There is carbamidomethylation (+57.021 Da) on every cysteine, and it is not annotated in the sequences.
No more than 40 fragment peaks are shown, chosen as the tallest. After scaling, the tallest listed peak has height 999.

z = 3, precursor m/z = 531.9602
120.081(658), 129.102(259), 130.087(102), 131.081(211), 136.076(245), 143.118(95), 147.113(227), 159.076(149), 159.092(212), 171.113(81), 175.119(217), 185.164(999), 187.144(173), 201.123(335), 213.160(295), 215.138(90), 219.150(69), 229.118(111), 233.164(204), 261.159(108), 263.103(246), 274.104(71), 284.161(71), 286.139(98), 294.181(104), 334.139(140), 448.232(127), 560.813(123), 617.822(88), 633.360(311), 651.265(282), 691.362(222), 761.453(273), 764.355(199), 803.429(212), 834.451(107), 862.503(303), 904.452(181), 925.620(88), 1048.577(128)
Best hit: LVFDAWTKPELFK
Reliability: 99%
Calculated monoisotopic mass: 1592.8603 Da; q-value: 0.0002; Observed mass: 1592.859 Da; Order taken from the database: L1-V2, D4-A5, P9-L11
Interpreted peaks:
120.081(658) Imm-F, 129.102(259) y1-H2O, 130.087(102) y1-NH3, 131.081(211) none, 136.076(245) none, 143.118(95) none, 147.113(227) y1, 159.076(149) none, 159.092(212) Imm-W, 171.113(81) none, 175.119(217) none, 185.164(999) a2, 187.144(173) none, 201.123(335) none, 213.160(295) b2, 215.138(90) none, 219.150(69) none, 229.118(111) none, 233.164(204) int(LF-CO), 261.159(108) int(LF), 263.103(246) int(FD), 274.104(71) none, 284.161(71) none, 286.139(98) none, 294.181(104) y2, 334.139(140) int(FDA), 448.232(127) none, 560.813(123) none, 617.822(88) y10²⁺, 633.360(311) y5, 651.265(282) none, 691.362(222) y11²⁺, 761.453(273) y6, 764.355(199) none, 803.429(212) none, 834.451(107) none, 862.503(303) y7, 904.452(181) none, 925.620(88) none, 1048.577(128) y8

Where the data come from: A ground-truth metaproteomics dataset built to benchmark statistical methods for differential protein abundance. Six microbes were grown in biological quadruplicate under one or two conditions (temperature, light, medium, or closely related strains) and their peptides were mixed at defined ratios into three background matrices (mouse feces, sterile corn root, gnotobiotic mouse feces), giving 13 mixes of different complexity in quadruplicate; pure cultures were also measured. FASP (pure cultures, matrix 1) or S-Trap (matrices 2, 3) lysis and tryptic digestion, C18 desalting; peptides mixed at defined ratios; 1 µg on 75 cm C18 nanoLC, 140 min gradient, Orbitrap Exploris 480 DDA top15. Cleaved with trypsin. Tandem mass spectra were obtained on Orbitrap Exploris 480 by means of HCD fragmentation.